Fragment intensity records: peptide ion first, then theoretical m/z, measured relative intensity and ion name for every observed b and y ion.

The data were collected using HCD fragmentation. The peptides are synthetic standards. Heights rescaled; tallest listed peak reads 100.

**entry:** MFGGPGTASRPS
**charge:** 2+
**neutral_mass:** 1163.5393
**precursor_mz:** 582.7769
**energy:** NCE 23
#MZ  abundance [%]  Annotation
203.103  20  y2
279.116  58  b2
336.138  21  b3
359.204  6  y3
386.701  38  y8(2+)
393.159  34  b4
415.212  14  y9(2+)
443.723  30  y10(2+)
446.236  17  y4
481.729  7  b10(2+)
490.212  2  b5
517.257  62  y11(2+)
517.273  62  y5
530.256  2  b11(2+)
547.233  5  b6
618.321  11  y6
648.281  6  b7
675.342  8  y7
719.318  3  b8
772.395  59  y8
806.350  1  b9
829.416  19  y9
886.438  100  y10
962.451  12  b10
1033.506  11  y11

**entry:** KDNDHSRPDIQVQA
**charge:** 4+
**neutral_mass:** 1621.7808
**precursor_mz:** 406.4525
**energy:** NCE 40
#MZ  abundance [%]  Annotation
218.114  1  y2
244.129  4  b2
305.633  2  b5(2+)
355.828  21  b9(3+)
358.172  2  b3
393.523  4  b10(3+)
427.199  3  b7(2+)
473.199  10  b4
475.726  1  b8(2+)
533.239  100  b9(2+)
589.781  16  b10(2+)
610.258  3  b5
653.810  8  b11(2+)
853.391  2  b7
1065.471  4  b9
1178.555  2  b10

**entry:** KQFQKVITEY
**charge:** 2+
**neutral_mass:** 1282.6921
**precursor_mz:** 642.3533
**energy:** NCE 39
#MZ  abundance [%]  Annotation
182.081  100  y1
257.161  48  b2
311.124  8  y2
330.695  3  b5(2+)
380.229  11  b6(2+)
412.171  6  y3
436.771  2  b7(2+)
514.277  15  y8(2+)
525.255  2  y4
532.288  32  b4
551.816  2  b9(2+)
660.383  37  b5
752.419  4  y6
759.451  26  b6
872.535  7  b7
973.583  2  b8

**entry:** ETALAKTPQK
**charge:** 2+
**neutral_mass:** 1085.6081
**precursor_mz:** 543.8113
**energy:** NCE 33
#MZ  abundance [%]  Annotation
147.113  100  y1
231.098  11  b2
275.171  12  y2
302.135  26  b3
336.706  6  y6(2+)
372.224  53  y3
393.248  11  y7(2+)
415.219  7  b4
428.766  27  y8(2+)
473.272  25  y4
479.290  10  y9(2+)
486.256  7  b5
601.367  26  y5
672.404  76  y6
715.398  14  b7
785.488  25  y7
856.525  30  y8

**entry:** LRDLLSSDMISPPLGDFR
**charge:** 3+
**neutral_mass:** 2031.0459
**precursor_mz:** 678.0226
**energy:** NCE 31
#MZ  abundance [%]  Annotation
175.119  9  y1
270.192  2  b2
322.187  47  y2
349.713  2  b6(2+)
352.690  23  y6(2+)
385.219  2  b3
401.216  89  y7(2+)
444.732  6  y8(2+)
450.743  13  b8(2+)
494.236  7  y4
498.303  3  b4
516.263  4  b9(2+)
607.320  14  y5
611.388  10  b5
616.321  6  b11(2+)
664.848  2  b12(2+)
698.420  7  b6
704.373  68  y6
785.452  4  b7
801.425  100  y7
888.457  76  y8
900.479  78  b8
1001.541  10  y9
1031.519  67  b9
1144.603  17  b10
1231.635  20  b11

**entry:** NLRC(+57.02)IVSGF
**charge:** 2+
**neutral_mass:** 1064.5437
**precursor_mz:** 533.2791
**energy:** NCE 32
#MZ  abundance [%]  Annotation
166.086  100  y1
223.108  46  y2
310.140  17  y3
384.235  6  b3
544.266  12  b4
657.350  34  b5
756.419  59  b6
838.424  10  y7
843.451  27  b7
900.472  22  b8

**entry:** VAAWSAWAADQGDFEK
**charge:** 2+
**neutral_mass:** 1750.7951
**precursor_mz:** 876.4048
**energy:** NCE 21
#MZ  abundance [%]  Annotation
147.113  9  y1
171.113  7  b2
242.150  17  b3
276.155  6  y2
423.224  12  y3
428.229  26  b4
515.261  13  b5
538.251  6  y4
586.298  44  b6
595.272  20  y5
723.331  17  y6
755.833  34  y13(2+)
772.378  36  b7
791.352  26  y14(2+)
826.871  1  y15(2+)
838.358  42  y7
843.415  30  b8
909.395  75  y8
914.452  18  b9
980.432  100  y9
1029.479  9  b10
1157.537  7  b11
1166.511  89  y10
1214.559  4  b12
1237.548  35  y11
1324.580  49  y12
1329.586  2  b13
1510.660  6  y13
1581.697  3  y14
1605.697  2  b15

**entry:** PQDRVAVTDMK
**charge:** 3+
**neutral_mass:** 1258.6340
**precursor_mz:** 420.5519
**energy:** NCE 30
#MZ  abundance [%]  Annotation
147.113  72  y1
226.119  14  b2
249.127  9  b4(2+)
278.153  100  y2
298.661  7  b5(2+)
334.180  43  b6(2+)
341.146  3  b3
383.714  15  b7(2+)
393.180  6  y3
434.238  7  b8(2+)
460.255  5  y8(2+)
491.751  36  b9(2+)
494.228  10  y4
497.247  5  b4
517.769  19  y9(2+)
581.798  41  y10(2+)
593.296  3  y5
596.315  9  b5
664.333  2  y6
667.352  34  b6
766.421  13  b7
982.495  19  b9

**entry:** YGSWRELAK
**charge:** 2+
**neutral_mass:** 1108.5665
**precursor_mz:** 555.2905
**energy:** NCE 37
#MZ  abundance [%]  Annotation
147.113  100  y1
218.150  22  y2
221.092  16  b2
331.234  4  y3
445.248  5  y7(2+)
473.759  11  y8(2+)
616.378  5  y5
650.305  6  b5
779.347  21  b6
802.457  11  y6
889.489  20  y7
892.431  15  b7
946.510  35  y8
963.468  17  b8

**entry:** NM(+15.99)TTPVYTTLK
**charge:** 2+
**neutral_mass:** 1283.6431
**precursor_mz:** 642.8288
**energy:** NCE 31
#MZ  abundance [%]  Annotation
147.113  7  y1
260.197  5  y2
262.086  59  b2
361.245  8  y3
363.133  7  b3
411.242  14  y7(2+)
461.766  2  y8(2+)
462.292  13  y4
464.181  3  b4
585.807  1  y10(2+)
625.356  18  y5
660.302  1  b6
724.424  5  y6
821.477  100  y7
922.524  27  y8
1023.572  40  y9

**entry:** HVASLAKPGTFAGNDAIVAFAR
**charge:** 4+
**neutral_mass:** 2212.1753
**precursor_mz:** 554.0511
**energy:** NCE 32
#MZ  abundance [%]  Annotation
175.119  12  y1
237.135  34  b2
246.156  2  y2
282.169  2  y5(2+)
308.172  3  b3
393.224  32  y3
394.221  6  b12(3+)
395.204  3  b4
464.262  71  y4
489.584  6  b15(3+)
508.288  3  b5
555.309  8  b11(2+)
563.330  100  y5
579.325  18  b6
590.827  8  b12(2+)
619.338  10  b13(2+)
676.414  28  y6
707.420  7  b7
733.873  59  b15(2+)
769.392  41  b16(2+)
825.934  8  b17(2+)